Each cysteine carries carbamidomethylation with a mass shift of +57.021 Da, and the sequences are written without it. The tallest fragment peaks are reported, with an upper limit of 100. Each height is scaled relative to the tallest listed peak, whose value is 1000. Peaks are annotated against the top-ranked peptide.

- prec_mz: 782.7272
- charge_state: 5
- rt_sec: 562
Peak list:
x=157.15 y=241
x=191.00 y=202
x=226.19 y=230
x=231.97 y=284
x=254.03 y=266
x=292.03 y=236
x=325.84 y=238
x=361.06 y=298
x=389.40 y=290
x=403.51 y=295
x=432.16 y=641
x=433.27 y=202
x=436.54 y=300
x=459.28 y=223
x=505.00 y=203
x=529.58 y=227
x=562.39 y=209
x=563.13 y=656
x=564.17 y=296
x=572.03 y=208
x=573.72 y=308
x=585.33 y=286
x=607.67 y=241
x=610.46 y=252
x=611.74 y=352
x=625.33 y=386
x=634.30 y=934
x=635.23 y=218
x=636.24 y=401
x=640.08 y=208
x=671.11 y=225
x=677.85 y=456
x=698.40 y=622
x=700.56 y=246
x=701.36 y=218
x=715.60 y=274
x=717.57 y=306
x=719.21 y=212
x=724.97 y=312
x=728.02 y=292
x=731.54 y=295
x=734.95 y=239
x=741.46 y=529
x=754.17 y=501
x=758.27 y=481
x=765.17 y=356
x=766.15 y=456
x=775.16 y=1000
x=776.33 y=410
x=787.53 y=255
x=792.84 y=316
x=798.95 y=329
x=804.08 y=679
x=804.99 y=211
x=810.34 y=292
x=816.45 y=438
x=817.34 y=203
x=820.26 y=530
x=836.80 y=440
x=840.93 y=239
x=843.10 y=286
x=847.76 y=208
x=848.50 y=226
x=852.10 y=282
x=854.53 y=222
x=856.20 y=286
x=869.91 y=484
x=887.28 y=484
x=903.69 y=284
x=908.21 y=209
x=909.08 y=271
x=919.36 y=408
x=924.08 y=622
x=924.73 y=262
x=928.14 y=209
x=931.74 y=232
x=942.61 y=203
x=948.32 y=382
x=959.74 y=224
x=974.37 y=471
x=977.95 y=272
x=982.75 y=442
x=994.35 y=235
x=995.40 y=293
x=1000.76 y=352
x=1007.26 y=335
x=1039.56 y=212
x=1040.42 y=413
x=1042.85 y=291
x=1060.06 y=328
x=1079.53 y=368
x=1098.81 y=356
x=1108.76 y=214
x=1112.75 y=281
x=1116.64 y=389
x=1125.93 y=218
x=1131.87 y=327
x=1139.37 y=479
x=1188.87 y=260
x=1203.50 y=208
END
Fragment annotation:
231.97,y2 +GR
361.06,y3 +E
432.16,y4 +A
563.13,y5 +M
634.30,y6 +A
908.21,y8 +NC
1139.37,y11 +SSG
1007.26,b10
787.53,b24+++
816.45,b25+++ +S
1116.64,b34+++
254.03,b3-H2O
157.15,a2 or y1-H2O
433.27,y4 isotope
564.17,y5 isotope
635.23,y6 isotope
Peptide call: SPSSYSSSHSSSSSSHSSSHSHASSPVQSSGNCAMAEGR (confidence 90%)
Modifications: only the fixed ones | Molecular formula: C151H233N53O66S2 | Calculated mass: 3908.5947 Da | Bonds covered: 10 of 38 | Species: Drosophila melanogaster | Neutral mass: 3908.600 Da

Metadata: The study's record names Drosophila melanogaster and Homo sapiens. Conditions of this sample: strain: S2. Digestion protease: trypsin. The instrument in this experiment was Orbitrap Fusion. Expect fragment mass errors of up to 0.5 m/z.